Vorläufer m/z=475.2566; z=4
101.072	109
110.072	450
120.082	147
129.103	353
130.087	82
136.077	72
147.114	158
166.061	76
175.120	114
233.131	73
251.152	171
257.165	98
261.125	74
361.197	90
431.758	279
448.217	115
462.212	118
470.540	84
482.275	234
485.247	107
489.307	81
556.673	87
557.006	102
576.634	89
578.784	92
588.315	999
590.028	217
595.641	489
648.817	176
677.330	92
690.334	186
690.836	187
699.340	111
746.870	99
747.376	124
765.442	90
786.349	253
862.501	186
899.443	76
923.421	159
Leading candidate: LGVRGDWDHPYLTLQK, confident
Modifications: none
Chemical formula: C87H132N24O24
Precursor error: +6.7 ppm
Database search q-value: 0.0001
From protein: Isoleucine--tRNA ligase (ileS, A0A8S0W560)
Organism: Acididesulfobacillus acetoxydans
Residues whose order the peaks leave open: V3-D8, T13-Q15
Peaks accounted for: 101.072 -> Imm-Q; 110.072 -> Imm-H; 129.103 -> y1-H2O; 130.087 -> y1-NH3; 136.077 -> Imm-Y; 147.114 -> y1; 431.758 -> y7²⁺; 489.307 -> y4; 576.634 -> y14³⁺; 595.641 -> y15³⁺; 648.817 -> b11²⁺; 699.340 -> y11-H2O²⁺; 746.870 -> b13-H2O²⁺; 747.376 -> b13-NH3²⁺; 765.442 -> y6; 862.501 -> y7; 899.443 -> b8

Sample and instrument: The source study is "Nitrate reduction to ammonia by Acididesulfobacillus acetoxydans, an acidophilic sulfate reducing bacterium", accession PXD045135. Sample origin: Acididesulfobacillus acetoxydans. Recorded for this sample: strain: DSM 29876; material: cells; medium: anoxic basal medium with glycerol and yeast extract; time: mid-exponential phase; treatment: sulfate as electron acceptor (20 mM sulfate). Proteins were cut into peptides with trypsin. The fragmentation method was HCD, and the measurements were made on Orbitrap Exploris 480.